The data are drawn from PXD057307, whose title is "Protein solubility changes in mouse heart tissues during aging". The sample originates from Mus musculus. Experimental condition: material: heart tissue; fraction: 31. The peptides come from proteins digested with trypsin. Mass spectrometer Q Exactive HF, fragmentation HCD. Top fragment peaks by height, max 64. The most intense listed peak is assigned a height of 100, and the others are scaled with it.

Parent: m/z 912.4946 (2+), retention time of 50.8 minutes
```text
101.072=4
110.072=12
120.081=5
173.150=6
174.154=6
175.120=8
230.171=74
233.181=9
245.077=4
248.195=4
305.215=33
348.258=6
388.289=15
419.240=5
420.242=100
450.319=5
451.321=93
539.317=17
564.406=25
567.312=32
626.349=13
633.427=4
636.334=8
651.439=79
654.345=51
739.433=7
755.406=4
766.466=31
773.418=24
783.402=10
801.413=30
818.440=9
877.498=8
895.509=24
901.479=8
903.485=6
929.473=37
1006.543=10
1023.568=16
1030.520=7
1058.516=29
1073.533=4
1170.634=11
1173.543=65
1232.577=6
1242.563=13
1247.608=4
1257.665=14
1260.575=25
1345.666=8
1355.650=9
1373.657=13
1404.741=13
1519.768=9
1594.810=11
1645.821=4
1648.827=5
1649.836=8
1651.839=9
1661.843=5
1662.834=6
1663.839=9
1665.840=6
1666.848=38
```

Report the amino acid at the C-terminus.
Lysine, symbol K.

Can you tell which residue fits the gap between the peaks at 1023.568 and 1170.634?
The gap equals 147.066 and corresponds to phenylalanine (F), which has a residue mass of 147.068.

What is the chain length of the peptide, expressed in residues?
Peptide length = 10 residues.

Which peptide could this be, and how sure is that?
[TMTpro]-DFSFQEDSLK[TMTpro] (confidence 99%)

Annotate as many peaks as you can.
Imm-Q	101.072
Imm-F	120.081
internal ED	245.077
cleaved tag	305.215
b1	420.242
y1	451.321
a2	539.317
y2	564.406
b2	567.312
a3	626.349
y3-H2O	633.427
b3-H2O	636.334
y3	651.439
b3	654.345
y4	766.466
a4	773.418
b4-H2O	783.402
b4	801.413
y5-H2O	877.498
y5	895.509
a5	901.479
prec-H2O 2+	903.485
b5	929.473
y6-NH3	1006.543
y6	1023.568
a6	1030.520
b6	1058.516
y7	1170.634
b7	1173.543
a8	1232.577
b8-H2O	1242.563
y8	1257.665
b8	1260.575
a9	1345.666
b9-H2O	1355.650
b9	1373.657
y9	1404.741

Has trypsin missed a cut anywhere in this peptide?
None present.

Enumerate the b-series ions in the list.
b1, b2, b3, b4, b5, b6, b7, b8 and b9.